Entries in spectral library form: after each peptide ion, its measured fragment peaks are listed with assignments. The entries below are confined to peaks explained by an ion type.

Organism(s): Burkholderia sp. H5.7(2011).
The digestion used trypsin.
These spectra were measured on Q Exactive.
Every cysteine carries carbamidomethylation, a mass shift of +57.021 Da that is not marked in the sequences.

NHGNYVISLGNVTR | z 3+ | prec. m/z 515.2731
• [546.30, 999] [y5]
• [586.24, 873] [b5]
• [746.42, 803] [y7]
• [685.31, 577] [b6]
• [659.39, 429] [y6]
• [859.50, 313] [y8]
• [175.12, 294] [y1]
• [173.13, 205] [internal IS-CO]
• [423.18, 188] [b4]
• [252.11, 180] [b2]
• [136.08, 176] [immonium Y]
• [185.17, 176] [internal VI-CO]
• [143.12, 175] [internal LG-CO]
• [110.07, 170] [immonium H]
• [558.24, 139] [a5]
• [201.12, 131] [internal IS]
• [867.41, 120] [b8-H2O]
• [569.21, 103] [b5-NH3]
• [668.28, 102] [b6-NH3]
• [276.17, 95] [y2]
• [158.09, 85] [y1-NH3]
• [798.40, 84] [b7]
• [259.14, 77] [y2-NH3]
• [171.11, 74] [internal LG]
• [375.24, 72] [y3]
• [183.11, 70] [internal IS-H2O]
• [213.16, 69] [internal VI]
• [529.27, 57] [y5-NH3]
• [372.19, 56] [internal SLGN]
Confidence: 0.99

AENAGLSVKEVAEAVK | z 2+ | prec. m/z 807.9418
• [1059.61, 999] [y10]
• [147.11, 821] [y1]
• [1229.71, 707] [y12]
• [129.10, 630] [y1-H2O]
• [873.50, 625] [y8]
• [707.90, 610] [y14 2+]
• [315.13, 514] [b3]
• [615.36, 489] [y12 2+]
• [317.22, 489] [y3]
• [130.09, 362] [y1-NH3]
• [201.09, 352] [b2]
• [972.57, 332] [y9]
• [246.18, 233] [y2]
• [798.92, 218] [precursor-H2O 2+]
• [517.30, 200] [y5]
• [1369.68, 198] [b14]
• [650.87, 195] [y13 2+]
• [727.39, 164] [y7-H2O]
• [173.09, 160] [a2]
• [745.40, 148] [y7]
• [539.25, 147] [b6-NH3]
• [443.19, 138] [b5]
Confidence: 0.99